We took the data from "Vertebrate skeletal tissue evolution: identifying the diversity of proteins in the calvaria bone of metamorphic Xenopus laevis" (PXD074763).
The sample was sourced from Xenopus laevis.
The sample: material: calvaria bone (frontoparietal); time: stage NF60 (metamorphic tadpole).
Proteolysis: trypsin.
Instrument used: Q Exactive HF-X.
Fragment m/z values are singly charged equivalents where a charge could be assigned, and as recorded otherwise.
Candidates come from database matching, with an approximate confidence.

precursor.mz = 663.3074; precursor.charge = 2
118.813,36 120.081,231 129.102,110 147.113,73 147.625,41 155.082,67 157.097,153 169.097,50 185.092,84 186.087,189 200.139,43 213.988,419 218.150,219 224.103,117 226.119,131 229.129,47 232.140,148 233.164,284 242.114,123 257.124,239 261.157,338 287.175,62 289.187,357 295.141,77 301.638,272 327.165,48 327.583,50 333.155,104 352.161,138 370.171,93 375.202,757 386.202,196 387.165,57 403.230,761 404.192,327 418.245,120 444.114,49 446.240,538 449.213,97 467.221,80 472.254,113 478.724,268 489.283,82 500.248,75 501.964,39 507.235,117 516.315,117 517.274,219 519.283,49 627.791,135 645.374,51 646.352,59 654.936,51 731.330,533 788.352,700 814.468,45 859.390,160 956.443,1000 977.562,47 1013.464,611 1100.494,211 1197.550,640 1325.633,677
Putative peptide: AGPSGPAGPSGEEGR (confidence 99%)
Formula: C53H84N18O22; Theoretical neutral mass: 1324.6008 Da; Precursor mass error: -0.4 ppm; Share of listed intensity explained: 40%; Bonds covered: 9 of 14; Precursor neutral mass: 1324.600 Da; Cleavage: one end was not made by the enzyme; Residues whose order the peaks leave open: P9-E13, G14-R15
Labelled peaks: 956.443 = y10+, 788.352 = y8+, 1197.550 = y13+, 1013.464 = y11+, 731.330 = y7+, 478.724 = y10++, 1100.494 = y12+, 859.390 = y9+, 232.140 = y2+, 352.161 = b5-H2O+, 627.791 = y14++, 226.119 = b3+, 242.114 = int(GPS), 224.103 = int(GPS-H2O), 507.235 = y11++, 449.213 = b6-H2O+, 370.171 = b5+, 467.221 = b6+, 295.141 = b4-H2O+